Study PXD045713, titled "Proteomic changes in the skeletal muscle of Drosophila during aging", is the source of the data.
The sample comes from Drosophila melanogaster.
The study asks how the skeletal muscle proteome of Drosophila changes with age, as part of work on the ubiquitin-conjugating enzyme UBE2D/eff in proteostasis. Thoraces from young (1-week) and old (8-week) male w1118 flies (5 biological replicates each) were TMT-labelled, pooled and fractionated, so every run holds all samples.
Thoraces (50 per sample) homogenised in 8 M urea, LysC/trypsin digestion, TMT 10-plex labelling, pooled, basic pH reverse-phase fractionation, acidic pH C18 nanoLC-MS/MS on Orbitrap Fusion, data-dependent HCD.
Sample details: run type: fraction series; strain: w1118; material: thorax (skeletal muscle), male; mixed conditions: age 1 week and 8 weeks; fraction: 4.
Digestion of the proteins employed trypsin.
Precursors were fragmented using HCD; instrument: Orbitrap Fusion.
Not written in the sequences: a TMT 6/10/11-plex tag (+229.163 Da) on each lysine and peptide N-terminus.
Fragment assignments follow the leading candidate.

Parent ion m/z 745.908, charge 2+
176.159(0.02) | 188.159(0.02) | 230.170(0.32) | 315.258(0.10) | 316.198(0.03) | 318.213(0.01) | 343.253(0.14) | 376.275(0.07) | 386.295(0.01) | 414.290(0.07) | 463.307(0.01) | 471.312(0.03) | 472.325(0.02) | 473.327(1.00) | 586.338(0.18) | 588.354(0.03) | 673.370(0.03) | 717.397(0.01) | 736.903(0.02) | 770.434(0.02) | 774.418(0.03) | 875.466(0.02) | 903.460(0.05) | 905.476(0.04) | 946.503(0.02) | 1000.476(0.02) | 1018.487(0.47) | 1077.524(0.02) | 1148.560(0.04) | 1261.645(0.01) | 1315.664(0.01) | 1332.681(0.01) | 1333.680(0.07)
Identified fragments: {"tag ion": 230.170, "a1": 315.258, "b1": 343.253, "y1": 376.275, "a2": 386.295, "b2": 414.290, "b3": 471.312, "y2": 473.327, "b4": 586.338, "y3": 588.354, "b5": 673.370, "y4": 717.397, "parent-H2O(2+)": 736.903, "b6": 774.418, "a7": 875.466, "b7": 903.460, "y6": 905.476, "b8-H2O": 1000.476, "b8": 1018.487, "y8": 1077.524, "y9": 1148.560}
Top candidate: IAGDSTEDPK
How sure: low
Also possible: LAGDSTEDPK, low
Observed mass: 1489.801 Da